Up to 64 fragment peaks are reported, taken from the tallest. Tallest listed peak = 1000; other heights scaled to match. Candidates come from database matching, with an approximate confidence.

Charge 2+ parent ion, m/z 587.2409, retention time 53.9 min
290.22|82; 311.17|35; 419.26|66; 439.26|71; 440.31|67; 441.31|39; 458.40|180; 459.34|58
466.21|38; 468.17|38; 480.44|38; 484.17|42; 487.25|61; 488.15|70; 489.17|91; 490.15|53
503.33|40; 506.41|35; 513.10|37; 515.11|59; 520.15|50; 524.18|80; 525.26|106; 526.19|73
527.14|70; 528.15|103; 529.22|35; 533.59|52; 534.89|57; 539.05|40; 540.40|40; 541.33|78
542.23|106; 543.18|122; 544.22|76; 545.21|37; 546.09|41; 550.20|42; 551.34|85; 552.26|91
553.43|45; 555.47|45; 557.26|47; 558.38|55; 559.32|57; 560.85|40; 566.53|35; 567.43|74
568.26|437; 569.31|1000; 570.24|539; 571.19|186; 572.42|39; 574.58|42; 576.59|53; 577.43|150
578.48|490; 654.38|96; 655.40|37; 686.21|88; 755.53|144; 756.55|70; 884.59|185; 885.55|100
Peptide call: C(+57.02)EETSGAYEK (prob. 55%) / anything else (prob. 45%)
Measured neutral mass: 1172.467 Da
Labelled peaks:
290.22|82 <b2>; 311.17|35 <unassigned>; 419.26|66 <b3>; 439.26|71 <y3>; 440.31|67 <unassigned>; 441.31|39 <unassigned>; 458.40|180 <unassigned>; 459.34|58 <unassigned>
466.21|38 <unassigned>; 468.17|38 <unassigned>; 480.44|38 <unassigned>; 484.17|42 <unassigned>; 487.25|61 <unassigned>; 488.15|70 <unassigned>; 489.17|91 <unassigned>; 490.15|53 <unassigned>
503.33|40 <unassigned>; 506.41|35 <unassigned>; 513.10|37 <unassigned>; 515.11|59 <unassigned>; 520.15|50 <unassigned>; 524.18|80 <unassigned>; 525.26|106 <unassigned>; 526.19|73 <unassigned>
527.14|70 <unassigned>; 528.15|103 <unassigned>; 529.22|35 <unassigned>; 533.59|52 <unassigned>; 534.89|57 <unassigned>; 539.05|40 <unassigned>; 540.40|40 <unassigned>; 541.33|78 <unassigned>
542.23|106 <unassigned>; 543.18|122 <unassigned>; 544.22|76 <unassigned>; 545.21|37 <unassigned>; 546.09|41 <unassigned>; 550.20|42 <unassigned>; 551.34|85 <unassigned>; 552.26|91 <unassigned>
553.43|45 <unassigned>; 555.47|45 <unassigned>; 557.26|47 <unassigned>; 558.38|55 <unassigned>; 559.32|57 <unassigned>; 560.85|40 <unassigned>; 566.53|35 <unassigned>; 567.43|74 <y5>
568.26|437 <unassigned>; 569.31|1000 <unassigned>; 570.24|539 <unassigned>; 571.19|186 <unassigned>; 572.42|39 <unassigned>; 574.58|42 <unassigned>; 576.59|53 <unassigned>; 577.43|150 <unassigned>
578.48|490 <parent-H2O^2>; 654.38|96 <y6>; 655.40|37 <y6 iso1>; 686.21|88 <unassigned>; 755.53|144 <y7>; 756.55|70 <y7 iso1>; 884.59|185 <y8>; 885.55|100 <y8 iso1>

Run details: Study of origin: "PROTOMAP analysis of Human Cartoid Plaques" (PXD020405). Sample: Homo sapiens. Proteolysis was carried out with trypsin. Fragmentation by CID. The fragment scans are low resolution (about ±0.5 m/z).